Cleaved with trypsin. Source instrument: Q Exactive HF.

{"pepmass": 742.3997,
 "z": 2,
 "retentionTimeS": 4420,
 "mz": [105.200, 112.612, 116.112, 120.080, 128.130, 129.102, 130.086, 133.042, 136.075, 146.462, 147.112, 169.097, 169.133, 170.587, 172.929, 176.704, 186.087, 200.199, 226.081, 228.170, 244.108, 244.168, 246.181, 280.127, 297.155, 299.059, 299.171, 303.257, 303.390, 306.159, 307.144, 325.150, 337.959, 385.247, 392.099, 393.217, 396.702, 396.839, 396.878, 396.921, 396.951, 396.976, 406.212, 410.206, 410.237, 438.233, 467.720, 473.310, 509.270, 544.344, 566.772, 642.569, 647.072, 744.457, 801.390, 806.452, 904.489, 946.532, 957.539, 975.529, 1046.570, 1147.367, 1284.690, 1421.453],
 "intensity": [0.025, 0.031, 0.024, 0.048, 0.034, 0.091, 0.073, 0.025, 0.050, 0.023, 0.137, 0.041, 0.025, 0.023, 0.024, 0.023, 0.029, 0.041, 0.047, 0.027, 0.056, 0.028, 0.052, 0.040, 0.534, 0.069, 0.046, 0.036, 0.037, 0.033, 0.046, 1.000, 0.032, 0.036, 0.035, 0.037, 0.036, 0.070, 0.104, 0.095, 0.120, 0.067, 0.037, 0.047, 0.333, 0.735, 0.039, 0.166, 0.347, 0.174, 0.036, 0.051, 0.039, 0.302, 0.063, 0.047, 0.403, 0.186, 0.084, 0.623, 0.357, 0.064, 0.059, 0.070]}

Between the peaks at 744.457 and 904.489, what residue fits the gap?
Gap 160.032: cysteine (C) with carbamidomethylation, residue mass 160.031.

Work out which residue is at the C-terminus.
K (lysine).

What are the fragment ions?
147.112,y1
246.181,y2
473.310,y4
544.344,y5
744.457,y7
904.489,y8
975.529,y9
1046.570,y10
226.081,b2
325.150,b3
438.233,b4
509.270,b5
129.102,y1-18
130.086,y1-17
228.170,y2-18
297.155,a3
410.237,a4
186.087,AN internal
299.171,IAN internal
133.042,imm(C(cam))

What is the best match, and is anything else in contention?
(-17.03)-QNVLAAC(+57.02)SIANIVK - confident

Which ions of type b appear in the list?
b2, b3, b4 and b5.